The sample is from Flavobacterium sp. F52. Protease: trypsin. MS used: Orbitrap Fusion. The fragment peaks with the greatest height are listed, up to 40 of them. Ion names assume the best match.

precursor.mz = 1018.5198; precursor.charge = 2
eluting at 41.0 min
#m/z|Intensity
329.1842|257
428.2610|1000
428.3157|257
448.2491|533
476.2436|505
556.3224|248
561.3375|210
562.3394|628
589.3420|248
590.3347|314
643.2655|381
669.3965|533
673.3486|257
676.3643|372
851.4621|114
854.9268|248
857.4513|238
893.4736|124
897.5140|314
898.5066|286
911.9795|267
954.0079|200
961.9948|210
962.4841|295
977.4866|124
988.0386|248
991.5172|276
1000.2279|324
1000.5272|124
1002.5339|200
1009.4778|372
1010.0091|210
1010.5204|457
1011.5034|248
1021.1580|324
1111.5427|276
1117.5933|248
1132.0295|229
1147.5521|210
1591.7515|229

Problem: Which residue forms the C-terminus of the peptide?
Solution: Arginine (R).

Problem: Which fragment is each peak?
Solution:
mz,ion
329.1842,b(3)
428.2610,y(4)
476.2436,b(4)
556.3224,y(5)
561.3375,a(5)
589.3420,b(5)
669.3965,y(6)
676.3643,b(6)
897.5140,y(8)
961.9948,y(17)++
1010.0091,p-NH3++
1117.5933,y(10)
1591.7515,b(14)-NH3

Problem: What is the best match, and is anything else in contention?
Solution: LTNFLSDQGYDIIQGPVR
Conf.: 0.99

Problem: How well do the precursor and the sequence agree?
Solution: The calculated value is m/z 1018.5260, and the resulting error is -6.1 ppm.

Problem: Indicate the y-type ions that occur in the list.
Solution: y4, y5, y6, y8, y10 and y17.

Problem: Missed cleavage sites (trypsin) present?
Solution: There are none.